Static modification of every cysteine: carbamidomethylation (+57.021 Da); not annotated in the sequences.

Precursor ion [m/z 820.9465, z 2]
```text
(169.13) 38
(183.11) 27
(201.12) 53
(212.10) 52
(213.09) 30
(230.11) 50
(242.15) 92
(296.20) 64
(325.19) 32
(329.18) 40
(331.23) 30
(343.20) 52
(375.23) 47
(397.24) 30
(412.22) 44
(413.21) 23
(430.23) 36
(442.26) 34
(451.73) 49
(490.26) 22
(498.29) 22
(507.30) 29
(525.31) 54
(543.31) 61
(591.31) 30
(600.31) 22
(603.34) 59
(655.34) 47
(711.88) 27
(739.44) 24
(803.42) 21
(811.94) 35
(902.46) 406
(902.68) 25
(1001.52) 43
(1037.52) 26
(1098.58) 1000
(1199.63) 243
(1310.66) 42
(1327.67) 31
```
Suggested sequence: LSLQTPVPSDIDISR
Estimated confidence: 99%
Modifications: none; Molecular formula: C71H121N19O25; Theoretical neutral mass: 1639.8781 Da; Share of listed intensity explained: 90%; Bond coverage: 9 of 14; Residues the ladder does not order: L1-S2, P8-D10, I13-R15
Peak labels:
mz,ion
183.11,b2-18
201.12,b2
212.10,int(QT-18)
230.11,int(QT)
242.15,int(LQ)
296.20,b3-18
325.19,int(LQT-18)
329.18,int(SLQ)
343.20,int(LQT)
375.23,y3
430.23,int(SLQT)
442.26,b4
451.73,y8^2
490.26,y4
525.31,b5-18
543.31,b5
591.31,y11-18^2
600.31,y11^2
603.34,y5
655.34,y12-18^2
711.88,y13-18^2
739.44,b7
811.94,p-18^2
902.46,y8
1001.52,y9
1098.58,y10
1199.63,y11
1310.66,y12-17
1327.67,y12

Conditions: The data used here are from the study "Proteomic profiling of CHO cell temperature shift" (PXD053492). The material is from Cricetulus griseus. Recorded for this sample: strain: CHO-K1 (monoclonal antibody producing); material: cells; medium: SFM-II; treatment: 37 °C (no shift). Enzyme: trypsin. The instrument in this experiment was Orbitrap Eclipse; ions were fragmented by HCD.